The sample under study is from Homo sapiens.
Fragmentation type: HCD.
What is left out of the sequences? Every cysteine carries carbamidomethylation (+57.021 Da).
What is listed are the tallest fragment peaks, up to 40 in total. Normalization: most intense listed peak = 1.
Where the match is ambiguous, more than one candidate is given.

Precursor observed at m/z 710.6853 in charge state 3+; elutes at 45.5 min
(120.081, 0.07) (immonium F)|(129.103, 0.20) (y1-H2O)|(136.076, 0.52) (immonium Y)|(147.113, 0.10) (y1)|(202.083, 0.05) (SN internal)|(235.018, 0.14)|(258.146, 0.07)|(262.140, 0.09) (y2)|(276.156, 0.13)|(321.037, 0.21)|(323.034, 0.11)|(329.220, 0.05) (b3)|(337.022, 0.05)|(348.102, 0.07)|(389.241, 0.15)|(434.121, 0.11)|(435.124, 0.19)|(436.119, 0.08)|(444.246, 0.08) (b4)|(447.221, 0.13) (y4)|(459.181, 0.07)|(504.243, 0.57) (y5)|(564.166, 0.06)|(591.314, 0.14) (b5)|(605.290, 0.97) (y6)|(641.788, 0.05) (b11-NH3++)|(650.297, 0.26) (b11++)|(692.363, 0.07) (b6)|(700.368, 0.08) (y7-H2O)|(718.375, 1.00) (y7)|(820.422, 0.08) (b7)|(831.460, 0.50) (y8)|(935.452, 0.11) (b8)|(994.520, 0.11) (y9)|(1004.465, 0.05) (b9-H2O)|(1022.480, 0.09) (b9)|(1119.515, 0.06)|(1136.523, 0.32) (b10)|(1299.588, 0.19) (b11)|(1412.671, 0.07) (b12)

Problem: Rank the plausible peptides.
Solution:
- KTVDFTQDSNYLLTGGQDK, 99%

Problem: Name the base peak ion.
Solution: The annotation at m/z 718.375 is y7, which stands for the last 7 residues (LTGGQDK), charge 1+.